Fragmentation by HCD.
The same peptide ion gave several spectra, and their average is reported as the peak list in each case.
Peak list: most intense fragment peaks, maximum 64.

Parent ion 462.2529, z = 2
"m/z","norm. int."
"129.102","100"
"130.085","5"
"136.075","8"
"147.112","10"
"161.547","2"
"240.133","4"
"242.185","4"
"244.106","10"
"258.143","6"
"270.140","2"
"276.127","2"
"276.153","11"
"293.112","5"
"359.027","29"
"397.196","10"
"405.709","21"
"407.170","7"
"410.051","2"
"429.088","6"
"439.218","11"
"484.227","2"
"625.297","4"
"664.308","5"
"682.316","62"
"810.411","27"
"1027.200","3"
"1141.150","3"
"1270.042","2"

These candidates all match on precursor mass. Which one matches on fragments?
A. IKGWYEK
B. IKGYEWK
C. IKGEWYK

(A)
A count of matched b and y ions gives 8 for A, 6 for B and 6 for C.

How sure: 99%
Matched peaks: {"y1-H2O": 129.102, "y1-NH3": 130.085, "imm Y": 136.075, "y1": 147.112, "b2": 242.185, "internal GW": 244.106, "y2-H2O": 258.143, "y2": 276.153, "internal YE": 293.112, "y6-NH3^2": 397.196, "y6^2": 405.709, "internal GWY": 407.170, "y3": 439.218, "y4": 625.297, "y5-H2O": 664.308, "y5": 682.316, "y6": 810.411}